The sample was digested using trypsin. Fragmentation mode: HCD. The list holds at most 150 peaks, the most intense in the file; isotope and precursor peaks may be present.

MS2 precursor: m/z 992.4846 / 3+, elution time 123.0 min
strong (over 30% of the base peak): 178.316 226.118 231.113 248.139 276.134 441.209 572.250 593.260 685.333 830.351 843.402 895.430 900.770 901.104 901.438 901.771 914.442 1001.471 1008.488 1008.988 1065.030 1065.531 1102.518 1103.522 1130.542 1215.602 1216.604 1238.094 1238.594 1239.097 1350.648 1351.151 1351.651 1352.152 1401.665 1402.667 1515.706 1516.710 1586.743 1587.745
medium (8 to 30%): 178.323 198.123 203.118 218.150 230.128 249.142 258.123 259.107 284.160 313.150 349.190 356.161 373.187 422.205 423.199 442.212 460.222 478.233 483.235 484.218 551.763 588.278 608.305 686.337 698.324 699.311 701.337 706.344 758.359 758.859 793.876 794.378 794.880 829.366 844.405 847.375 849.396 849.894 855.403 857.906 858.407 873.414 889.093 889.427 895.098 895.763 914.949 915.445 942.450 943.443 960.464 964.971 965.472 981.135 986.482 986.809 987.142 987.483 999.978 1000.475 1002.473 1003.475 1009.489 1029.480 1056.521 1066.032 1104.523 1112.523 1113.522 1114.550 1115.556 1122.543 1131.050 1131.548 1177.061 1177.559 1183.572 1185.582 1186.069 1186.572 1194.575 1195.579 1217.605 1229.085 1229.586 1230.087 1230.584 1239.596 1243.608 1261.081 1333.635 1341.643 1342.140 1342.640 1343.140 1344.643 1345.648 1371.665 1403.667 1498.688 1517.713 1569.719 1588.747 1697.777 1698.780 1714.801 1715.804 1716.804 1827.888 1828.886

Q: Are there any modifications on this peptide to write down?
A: No modifications to list.

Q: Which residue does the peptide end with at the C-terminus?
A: Lysine, K.

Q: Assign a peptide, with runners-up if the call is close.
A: QFPQSQMLSTLQANGELTSAHIDEMAK (almost certain, 99%)

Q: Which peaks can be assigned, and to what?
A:
internal PQ-CO 198.12
y2 218.15
internal PQ 226.12
a2 248.14
a2 isotope 249.14
b2-H2O 258.12
b2-NH3 259.11
b2 276.13
internal PQS 313.15
y3 349.19
b3-NH3 356.16
b3 373.19
y7^2+ 422.21
internal PQSQ 441.21
internal PQSQ isotope 442.21
y4-H2O 460.22
y4 478.23
b4-H2O 483.24
b4-NH3 484.22
y10^2+ 551.76
internal PQSQM 572.25
b5 588.28
y5 593.26
y11^2+ 608.31
internal PQSQML 685.33
internal PQSQML isotope 686.34
b6-H2O 698.32
b6-NH3 699.31
y13^2+ 701.34
y6 706.34
y14^2+ 758.36
y14^2+ isotope 758.86
y15^2+ 793.88
y15^2+ isotope 794.38
y15^2+ 2nd isotope 794.88
b7-H2O 829.37
b7-NH3 830.35
y7 843.40
y7 isotope 844.41
b7 847.38
y16-NH3^2+ 849.40
y16-NH3^2+ isotope 849.89
y16^2+ 857.91
y16^2+ isotope 858.41
y25^3+ 900.77
y25^3+ isotope 901.10
y25^3+ 2nd isotope 901.44
y25^3+ 3rd isotope 901.77
y8 914.44
y8 isotope 915.45
b8-H2O 942.45
b8 960.46
y18^2+ 964.97
y18^2+ isotope 965.47
p-H2O^3+ 986.48
p-H2O^3+ isotope 986.81
p-H2O^3+ 2nd isotope 987.14
p-H2O^3+ 3rd isotope 987.48
y19-NH3^2+ 999.98
y19-NH3^2+ isotope 1000.48
y9 1001.47
y9 isotope 1002.47
y9 2nd isotope 1003.48
y19^2+ 1008.49
y19^2+ isotope 1008.99
y19^2+ 2nd isotope 1009.49
b9-H2O 1029.48
y20-NH3^2+ 1056.52
y20^2+ 1065.03
y20^2+ isotope 1065.53
y20^2+ 2nd isotope 1066.03
y10 1102.52
y10 isotope 1103.52
y10 2nd isotope 1104.52
y21^2+ 1130.54
y21^2+ isotope 1131.05
y21^2+ 2nd isotope 1131.55
b22-NH3^2+ 1183.57
y22-H2O^2+ 1185.58
y22^2+ 1194.58
y11 1215.60
y11 isotope 1216.60
y11 2nd isotope 1217.61
y23-H2O^2+ 1229.09
y23-H2O^2+ isotope 1229.59
y23-H2O^2+ 2nd isotope 1230.09
y23-H2O^2+ 3rd isotope 1230.58
y23^2+ 1238.09
y23^2+ isotope 1238.59
y23^2+ 2nd isotope 1239.10
y23^2+ 3rd isotope 1239.60
b11-H2O 1243.61
y25-H2O^2+ 1341.64
y25-H2O^2+ isotope 1342.14
y25-H2O^2+ 2nd isotope 1342.64
y25-H2O^2+ 3rd isotope 1343.14
y12 1344.64
y12 isotope 1345.65
y25^2+ 1350.65
y25^2+ isotope 1351.15
y25^2+ 2nd isotope 1351.65
y25^2+ 3rd isotope 1352.15
b12-H2O 1371.67
y13 1401.67
y13 isotope 1402.67
y13 2nd isotope 1403.67
y14-NH3 1498.69
y14 1515.71
y14 isotope 1516.71
y14 2nd isotope 1517.71
y15-NH3 1569.72
y15 1586.74
y15 isotope 1587.75
y15 2nd isotope 1588.75
y16-NH3 1697.78
y16-NH3 isotope 1698.78
y16 1714.80
y16 isotope 1715.80
y16 2nd isotope 1716.80
y17 1827.89
y17 isotope 1828.89